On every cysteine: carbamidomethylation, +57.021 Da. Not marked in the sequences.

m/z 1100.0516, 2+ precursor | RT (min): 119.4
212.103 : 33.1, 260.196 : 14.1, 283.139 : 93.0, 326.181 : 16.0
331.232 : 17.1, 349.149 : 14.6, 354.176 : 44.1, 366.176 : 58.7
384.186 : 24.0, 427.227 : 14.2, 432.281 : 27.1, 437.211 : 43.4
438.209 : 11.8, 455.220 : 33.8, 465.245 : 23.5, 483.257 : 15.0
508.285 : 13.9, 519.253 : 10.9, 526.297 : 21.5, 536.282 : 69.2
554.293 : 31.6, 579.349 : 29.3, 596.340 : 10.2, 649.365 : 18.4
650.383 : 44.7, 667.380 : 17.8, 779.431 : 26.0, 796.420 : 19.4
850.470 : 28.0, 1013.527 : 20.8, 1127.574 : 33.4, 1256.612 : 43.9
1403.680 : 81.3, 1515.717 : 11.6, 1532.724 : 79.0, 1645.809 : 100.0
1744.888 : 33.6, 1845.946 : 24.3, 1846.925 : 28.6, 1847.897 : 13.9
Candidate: APNATVLEFENYAEAFTALK
Reliability: 0.99
Elemental formula: C101H151N23O32; Precursor mass error: -0.4 ppm; Intensity explained: 85%; Bonds covered: 16 of 19; Taxon: Bacillus atrophaeus; Order taken from the database: A1-N3, L19-K20
Labelled peaks: 212.103 internal PN | 260.196 y2+ | 283.139 b3+ | 326.181 a4+ | 331.232 y3+ | 349.149 internal NYA | 354.176 b4+ | 384.186 internal PNAT | 427.227 a5+ | 432.281 y4+ | 437.211 b5-H2O+ | 455.220 b5+ | 483.257 internal PNATV | 526.297 a6+ | 536.282 b6-H2O+ | 554.293 b6+ | 579.349 y5+ | 596.340 internal PNATVL | 649.365 b7-H2O+ | 650.383 y6+ | 667.380 b7+ | 779.431 y7+ | 796.420 b8+ | 850.470 y8+ | 1013.527 y9+ | 1127.574 y10+ | 1256.612 y11+ | 1403.680 y12+ | 1532.724 y13+ | 1645.809 y14+ | 1744.888 y15+

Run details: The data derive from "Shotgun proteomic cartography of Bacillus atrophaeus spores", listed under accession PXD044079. organism=Bacillus atrophaeus ATCC 9372. The sample: strain: ATCC 9372; material: spores; extract: SDS-PAGE single band, trypsin digest. Digested with trypsin. MS used: Q Exactive HF.